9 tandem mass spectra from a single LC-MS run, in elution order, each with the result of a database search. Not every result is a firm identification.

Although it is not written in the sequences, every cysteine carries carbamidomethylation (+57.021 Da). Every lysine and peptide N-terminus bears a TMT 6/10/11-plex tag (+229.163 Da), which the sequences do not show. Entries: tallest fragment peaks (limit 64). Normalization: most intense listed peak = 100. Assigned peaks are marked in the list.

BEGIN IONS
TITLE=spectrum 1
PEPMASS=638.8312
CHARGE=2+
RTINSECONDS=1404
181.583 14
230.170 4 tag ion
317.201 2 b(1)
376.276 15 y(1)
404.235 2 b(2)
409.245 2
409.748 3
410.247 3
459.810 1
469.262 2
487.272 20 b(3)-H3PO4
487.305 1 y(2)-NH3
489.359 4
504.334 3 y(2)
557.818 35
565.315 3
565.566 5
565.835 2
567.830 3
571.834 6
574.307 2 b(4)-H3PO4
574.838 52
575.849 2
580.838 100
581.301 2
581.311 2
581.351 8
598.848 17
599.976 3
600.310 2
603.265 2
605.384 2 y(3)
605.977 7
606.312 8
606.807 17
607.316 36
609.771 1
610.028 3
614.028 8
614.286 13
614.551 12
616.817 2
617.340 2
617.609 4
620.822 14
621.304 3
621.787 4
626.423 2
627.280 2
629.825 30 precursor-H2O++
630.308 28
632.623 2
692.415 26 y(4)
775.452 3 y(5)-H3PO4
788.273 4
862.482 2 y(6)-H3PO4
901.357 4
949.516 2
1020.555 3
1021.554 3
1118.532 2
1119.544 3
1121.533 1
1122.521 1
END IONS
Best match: SST[Phospho]STQK (prob. 0.95)
Share of listed intensity explained: 19%; Order not fixed by the main ion series: none

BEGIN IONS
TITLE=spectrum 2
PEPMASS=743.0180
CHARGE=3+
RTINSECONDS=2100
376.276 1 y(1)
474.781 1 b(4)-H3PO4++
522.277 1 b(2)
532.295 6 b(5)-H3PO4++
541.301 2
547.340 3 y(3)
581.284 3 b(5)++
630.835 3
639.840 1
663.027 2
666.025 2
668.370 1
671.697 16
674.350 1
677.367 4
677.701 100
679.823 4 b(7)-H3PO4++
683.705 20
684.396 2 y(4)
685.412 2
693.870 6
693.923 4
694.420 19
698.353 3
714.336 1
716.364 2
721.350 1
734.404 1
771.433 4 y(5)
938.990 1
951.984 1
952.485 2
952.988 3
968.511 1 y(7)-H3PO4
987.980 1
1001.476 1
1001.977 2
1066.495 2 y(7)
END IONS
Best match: YEKS[Phospho]DNT[Phospho]SHGNK (prob. 0.80) / YEKS[Phospho]DNTS[Phospho]HGNK (prob. 0.10)
Localization is not certain.

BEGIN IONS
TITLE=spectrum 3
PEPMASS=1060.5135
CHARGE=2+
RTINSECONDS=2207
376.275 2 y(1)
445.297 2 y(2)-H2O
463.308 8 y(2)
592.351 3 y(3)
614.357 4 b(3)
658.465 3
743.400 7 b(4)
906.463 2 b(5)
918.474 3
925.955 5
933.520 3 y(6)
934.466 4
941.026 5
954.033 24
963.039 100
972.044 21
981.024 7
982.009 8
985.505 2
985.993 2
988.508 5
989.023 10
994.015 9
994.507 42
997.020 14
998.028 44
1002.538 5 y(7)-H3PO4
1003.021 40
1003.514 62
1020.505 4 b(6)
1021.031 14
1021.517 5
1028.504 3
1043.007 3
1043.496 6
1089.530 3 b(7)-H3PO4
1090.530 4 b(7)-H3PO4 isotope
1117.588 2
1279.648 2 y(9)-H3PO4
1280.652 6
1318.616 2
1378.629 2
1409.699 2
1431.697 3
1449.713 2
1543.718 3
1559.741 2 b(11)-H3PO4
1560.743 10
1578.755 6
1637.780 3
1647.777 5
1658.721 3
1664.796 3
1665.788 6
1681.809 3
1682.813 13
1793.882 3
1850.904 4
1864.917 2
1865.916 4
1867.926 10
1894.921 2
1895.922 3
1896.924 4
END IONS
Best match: RNNEYNS[Phospho]NNIESK (prob. 0.90)
Share of listed intensity explained: 9%; Order not fixed by the main ion series: R1-N3, N8-I10

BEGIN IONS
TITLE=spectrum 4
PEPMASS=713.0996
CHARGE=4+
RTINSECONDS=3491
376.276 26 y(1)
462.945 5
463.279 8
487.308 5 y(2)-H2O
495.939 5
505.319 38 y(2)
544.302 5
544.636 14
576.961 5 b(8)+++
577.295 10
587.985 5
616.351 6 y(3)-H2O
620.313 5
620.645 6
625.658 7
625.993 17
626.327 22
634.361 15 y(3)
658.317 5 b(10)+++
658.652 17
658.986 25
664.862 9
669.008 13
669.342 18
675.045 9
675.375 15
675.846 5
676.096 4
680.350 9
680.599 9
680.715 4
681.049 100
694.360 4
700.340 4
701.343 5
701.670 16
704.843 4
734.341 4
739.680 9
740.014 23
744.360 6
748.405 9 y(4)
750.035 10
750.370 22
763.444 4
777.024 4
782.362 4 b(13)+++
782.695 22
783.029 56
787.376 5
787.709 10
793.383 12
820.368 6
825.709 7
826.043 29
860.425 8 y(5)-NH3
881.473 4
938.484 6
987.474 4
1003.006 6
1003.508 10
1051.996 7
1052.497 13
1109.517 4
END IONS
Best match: KKEES[Phospho]DEDEDENEEK (prob. 0.90)
Share of listed intensity explained: 15%; Order not fixed by the main ion series: K1-D8, E9-D10

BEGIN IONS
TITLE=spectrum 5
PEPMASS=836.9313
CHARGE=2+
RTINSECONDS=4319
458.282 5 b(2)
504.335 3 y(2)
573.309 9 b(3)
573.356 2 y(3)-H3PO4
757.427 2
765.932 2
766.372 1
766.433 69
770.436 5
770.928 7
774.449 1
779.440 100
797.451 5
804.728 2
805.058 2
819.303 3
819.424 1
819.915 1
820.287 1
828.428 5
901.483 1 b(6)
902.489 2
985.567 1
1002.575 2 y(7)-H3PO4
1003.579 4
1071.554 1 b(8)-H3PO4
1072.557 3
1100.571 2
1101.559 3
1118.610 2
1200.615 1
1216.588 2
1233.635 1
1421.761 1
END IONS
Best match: IDDTLNTS[Phospho]QK (prob. 0.80) / IDDTLNT[Phospho]SQK (prob. 0.05)
Localization is not certain.

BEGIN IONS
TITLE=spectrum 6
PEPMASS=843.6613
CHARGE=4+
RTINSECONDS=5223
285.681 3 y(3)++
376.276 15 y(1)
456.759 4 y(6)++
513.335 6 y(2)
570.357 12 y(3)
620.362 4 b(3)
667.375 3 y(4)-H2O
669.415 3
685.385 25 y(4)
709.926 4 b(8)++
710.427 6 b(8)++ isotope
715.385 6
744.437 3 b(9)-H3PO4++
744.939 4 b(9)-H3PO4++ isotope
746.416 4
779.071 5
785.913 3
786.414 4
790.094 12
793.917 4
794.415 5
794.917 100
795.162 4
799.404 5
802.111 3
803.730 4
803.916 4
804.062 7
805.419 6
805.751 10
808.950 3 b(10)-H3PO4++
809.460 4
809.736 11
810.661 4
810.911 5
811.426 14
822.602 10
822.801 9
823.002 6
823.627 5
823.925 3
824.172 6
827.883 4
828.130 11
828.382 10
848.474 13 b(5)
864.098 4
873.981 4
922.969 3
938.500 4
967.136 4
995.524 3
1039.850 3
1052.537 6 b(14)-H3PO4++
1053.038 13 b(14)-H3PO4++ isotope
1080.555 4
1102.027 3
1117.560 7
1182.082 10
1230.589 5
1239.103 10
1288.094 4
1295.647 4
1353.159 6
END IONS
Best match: INYIDVNKS[Phospho]EEENDEENIDGHK (prob. 0.99)
Share of listed intensity explained: 25%; Order not fixed by the main ion series: I1-Y3, I4-D5, V6-K8, S9-E16, N17-I18

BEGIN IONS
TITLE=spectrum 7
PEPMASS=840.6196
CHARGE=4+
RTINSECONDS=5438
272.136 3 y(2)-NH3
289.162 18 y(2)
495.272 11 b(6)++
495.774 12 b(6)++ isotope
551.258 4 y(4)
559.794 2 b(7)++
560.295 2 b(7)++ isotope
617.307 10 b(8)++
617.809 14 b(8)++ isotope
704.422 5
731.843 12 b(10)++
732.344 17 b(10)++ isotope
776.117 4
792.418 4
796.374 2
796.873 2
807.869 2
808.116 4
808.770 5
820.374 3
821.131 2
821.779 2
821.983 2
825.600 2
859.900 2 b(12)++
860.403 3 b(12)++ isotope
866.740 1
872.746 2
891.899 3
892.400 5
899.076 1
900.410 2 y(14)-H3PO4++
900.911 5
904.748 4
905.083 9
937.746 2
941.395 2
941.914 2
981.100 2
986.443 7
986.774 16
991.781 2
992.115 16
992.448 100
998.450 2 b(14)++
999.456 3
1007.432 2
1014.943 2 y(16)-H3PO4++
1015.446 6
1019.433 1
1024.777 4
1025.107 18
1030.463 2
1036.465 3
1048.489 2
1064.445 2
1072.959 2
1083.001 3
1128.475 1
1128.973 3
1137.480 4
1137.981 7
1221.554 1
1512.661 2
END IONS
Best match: NIRNFDEDNDQQYNVS[Phospho]FERDFDNR (prob. 0.90)
Share of listed intensity explained: 29%; Order not fixed by the main ion series: N1-D6, N9-D10, Y13-N14, V15-D20, F21-D22, N23-R24

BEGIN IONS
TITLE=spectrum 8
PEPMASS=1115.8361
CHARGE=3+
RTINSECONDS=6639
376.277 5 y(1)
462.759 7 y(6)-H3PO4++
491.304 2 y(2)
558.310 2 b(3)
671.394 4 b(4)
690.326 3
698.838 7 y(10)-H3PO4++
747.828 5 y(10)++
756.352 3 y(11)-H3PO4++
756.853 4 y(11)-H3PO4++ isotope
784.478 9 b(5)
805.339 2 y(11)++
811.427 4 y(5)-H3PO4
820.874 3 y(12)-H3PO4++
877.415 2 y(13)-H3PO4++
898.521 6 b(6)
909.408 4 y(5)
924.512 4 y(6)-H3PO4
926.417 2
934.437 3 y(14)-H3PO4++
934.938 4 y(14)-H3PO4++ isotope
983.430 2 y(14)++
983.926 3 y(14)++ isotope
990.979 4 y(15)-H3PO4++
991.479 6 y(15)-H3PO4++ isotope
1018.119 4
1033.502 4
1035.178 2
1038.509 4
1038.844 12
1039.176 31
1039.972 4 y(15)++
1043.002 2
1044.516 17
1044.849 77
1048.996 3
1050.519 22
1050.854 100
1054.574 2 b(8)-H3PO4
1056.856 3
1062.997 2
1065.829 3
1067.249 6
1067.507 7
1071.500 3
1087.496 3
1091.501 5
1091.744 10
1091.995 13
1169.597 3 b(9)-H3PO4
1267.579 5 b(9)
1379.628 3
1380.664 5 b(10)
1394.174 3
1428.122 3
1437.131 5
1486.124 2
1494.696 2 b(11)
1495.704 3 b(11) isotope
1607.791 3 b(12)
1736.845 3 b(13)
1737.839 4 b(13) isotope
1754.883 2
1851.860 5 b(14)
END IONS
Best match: DVNLINS[Phospho]SDINLEDNNEDIS[Phospho]NHDK (prob. 0.65) / DVNLINSS[Phospho]DINLEDNNEDIS[Phospho]NHDK (prob. 0.30)
Localization is not certain.

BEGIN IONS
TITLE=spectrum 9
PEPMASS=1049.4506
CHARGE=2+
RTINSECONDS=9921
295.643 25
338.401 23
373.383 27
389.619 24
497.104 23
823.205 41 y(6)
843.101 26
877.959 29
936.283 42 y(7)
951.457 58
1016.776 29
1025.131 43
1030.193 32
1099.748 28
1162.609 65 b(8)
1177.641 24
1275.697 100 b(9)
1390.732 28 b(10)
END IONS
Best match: IFNDCGLLLDDDTDY[Phospho] (prob. 0.40) / IFNDCGLLLDDDT[Phospho]DY (prob. 0.20)
Localization is not certain.

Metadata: Source species: Plasmodium falciparum 3D7. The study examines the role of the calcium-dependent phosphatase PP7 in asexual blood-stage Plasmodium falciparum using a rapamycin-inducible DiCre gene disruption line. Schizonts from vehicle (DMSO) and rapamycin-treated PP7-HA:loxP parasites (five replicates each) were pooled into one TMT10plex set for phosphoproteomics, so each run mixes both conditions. Conditions of this sample: strain: 3D7 DiCre PP7-HA:loxP; material: schizonts (saponin-lysed parasite pellet); medium: RPMI 1640 with Albumax II in human erythrocytes; extract: SMOAC phosphopeptide enrichment, basic reversed-phase fractionation; tmt channels: vehicle (DMSO) vs rapamycin-induced PP7 disruption, 5 each; fraction: fraction 4. The protease here was trypsin. Setup: Orbitrap Eclipse, CID.